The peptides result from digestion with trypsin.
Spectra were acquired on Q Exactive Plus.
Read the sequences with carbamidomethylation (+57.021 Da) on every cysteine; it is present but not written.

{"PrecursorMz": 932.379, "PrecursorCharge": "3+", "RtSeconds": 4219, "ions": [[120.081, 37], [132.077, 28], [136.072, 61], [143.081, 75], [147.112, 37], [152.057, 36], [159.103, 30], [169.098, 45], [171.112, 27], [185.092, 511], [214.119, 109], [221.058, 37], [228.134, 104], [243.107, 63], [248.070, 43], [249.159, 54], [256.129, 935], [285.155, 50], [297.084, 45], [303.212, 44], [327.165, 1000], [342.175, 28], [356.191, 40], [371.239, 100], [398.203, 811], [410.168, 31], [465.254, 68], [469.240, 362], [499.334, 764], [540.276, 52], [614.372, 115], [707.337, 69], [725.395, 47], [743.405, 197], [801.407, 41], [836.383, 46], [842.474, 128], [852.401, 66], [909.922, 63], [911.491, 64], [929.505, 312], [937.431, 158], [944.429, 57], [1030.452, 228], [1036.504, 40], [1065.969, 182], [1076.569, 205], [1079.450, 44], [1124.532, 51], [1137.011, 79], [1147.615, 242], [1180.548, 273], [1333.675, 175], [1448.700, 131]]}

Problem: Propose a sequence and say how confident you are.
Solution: (+42.01)-AAAAAAAGDS(+79.97)DS(+79.97)WDADAFSVEDPVRK, confident

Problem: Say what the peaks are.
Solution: imm F at 120.081, AA internal at 143.081, y1 at 147.112, b2 at 185.092, AAA internal at 214.119, a3 at 228.134, b3 at 256.129, AAAA internal at 285.155, y2 at 303.212, b4 at 327.165, b5 at 398.203, y8(2+) at 465.254, b6 at 469.240, y4 at 499.334, b7 at 540.276, y6-H2O at 725.395, y6 at 743.405, y7 at 842.474, y15-H3PO4(2+) at 852.401, y16-H3PO4(2+) at 909.922, y8-H2O at 911.491, y8 at 929.505, y9 at 1076.569, y19-H3PO4(2+) at 1079.450, y10 at 1147.615, y12 at 1333.675, y13 at 1448.700

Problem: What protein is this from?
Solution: Eukaryotic translation initiation factor 3 subunit J (EIF3J, O75822), residues 2 to 27.

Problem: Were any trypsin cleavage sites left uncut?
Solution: Number missed: 1, directly after R25.

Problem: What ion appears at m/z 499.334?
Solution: The ion observed at m/z 499.334 is y4. It represents the last 4 residues (PVRK), charge 1+.